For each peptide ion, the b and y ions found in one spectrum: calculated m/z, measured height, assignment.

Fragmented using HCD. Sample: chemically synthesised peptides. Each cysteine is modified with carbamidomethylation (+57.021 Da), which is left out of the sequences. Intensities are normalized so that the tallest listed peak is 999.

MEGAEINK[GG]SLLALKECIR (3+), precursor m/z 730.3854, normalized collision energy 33
175.119 = 200 [y1]
261.090 = 529 [b2]
288.203 = 50 [y2]
318.112 = 460 [b3]
353.189 = 90 [y5²⁺]
409.731 = 110 [y6²⁺]
445.250 = 110 [y7²⁺]
448.234 = 220 [y3]
501.792 = 130 [y8²⁺]
518.192 = 80 [b5]
558.334 = 130 [y9²⁺]
577.276 = 539 [y4]
601.850 = 140 [y10²⁺]
631.276 = 30 [b6]
686.350 = 30 [b12²⁺]
705.371 = 639 [y5]
722.919 = 280 [y11²⁺]
779.940 = 629 [y12²⁺]
818.455 = 619 [y6]
836.482 = 529 [y13²⁺]
889.492 = 999 [y7]
901.004 = 360 [y14²⁺]
936.522 = 190 [y15²⁺]
965.033 = 719 [y16²⁺]
1002.576 = 659 [y8]
1029.554 = 220 [y17²⁺]
1074.488 = 30 [b9]
1115.661 = 310 [y9]
1202.693 = 559 [y10]
1444.830 = 100 [y11]
1558.873 = 100 [y12]

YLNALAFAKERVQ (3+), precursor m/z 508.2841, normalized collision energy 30
147.076 = 30 [y1]
246.145 = 20 [y2]
277.155 = 160 [b2]
365.714 = 30 [y6²⁺]
391.198 = 20 [b3]
402.246 = 30 [y3]
439.248 = 60 [y7²⁺]
462.235 = 20 [b4]
474.767 = 140 [y8²⁺]
531.309 = 230 [y9²⁺]
566.827 = 190 [y10²⁺]
623.849 = 999 [y11²⁺]
659.383 = 120 [y5]
680.391 = 340 [y12²⁺]
730.421 = 170 [y6]
877.489 = 220 [y7]
948.526 = 230 [y8]
1061.610 = 40 [y9]

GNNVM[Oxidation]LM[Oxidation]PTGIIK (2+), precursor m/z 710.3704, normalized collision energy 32
147.113 = 180 [y1]
172.072 = 310 [b2]
260.197 = 240 [y2]
286.115 = 450 [b3]
373.281 = 30 [y3]
385.183 = 160 [b4]
430.302 = 140 [y4]
444.765 = 10 [y8²⁺]
518.282 = 50 [y9²⁺]
531.350 = 50 [y5]
532.218 = 70 [b5]
567.817 = 30 [y10²⁺]
628.403 = 999 [y6]
645.302 = 40 [b6]
775.438 = 320 [y7]
792.338 = 30 [b7]
888.522 = 410 [y8]
1035.558 = 390 [y9]
1134.626 = 60 [y10]
1248.669 = 20 [y11]

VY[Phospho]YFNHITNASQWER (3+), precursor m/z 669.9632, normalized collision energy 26
175.119 = 100 [y1]
304.162 = 20 [y2]
343.105 = 529 [b2]
353.169 = 20 [y5²⁺]
452.673 = 949 [b6²⁺]
490.241 = 140 [y3]
496.233 = 10 [y8²⁺]
506.169 = 90 [b3]
509.215 = 320 [b7²⁺]
552.775 = 20 [y9²⁺]
559.739 = 290 [b8²⁺]
616.760 = 160 [b9²⁺]
618.299 = 150 [y4]
621.305 = 100 [y10²⁺]
652.279 = 210 [b10²⁺]
653.237 = 40 [b4]
678.326 = 140 [y11²⁺]
705.331 = 360 [y5]
751.860 = 170 [y12²⁺]
767.280 = 120 [b5]
776.369 = 210 [y6]
833.392 = 829 [y13²⁺]
890.411 = 400 [y7]
904.339 = 260 [b6]
954.907 = 619 [y14²⁺]
991.459 = 999 [y8]
1017.423 = 60 [b7]
1104.543 = 140 [y9]
1241.602 = 40 [y10]

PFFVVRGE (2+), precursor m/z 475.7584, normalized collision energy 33
148.060 = 20 [y1]
245.128 = 270 [b2]
353.698 = 20 [y6²⁺]
361.183 = 40 [y3]
392.197 = 60 [b3]
460.251 = 150 [y4]
559.320 = 310 [y5]
706.388 = 999 [y6]
853.457 = 529 [y7]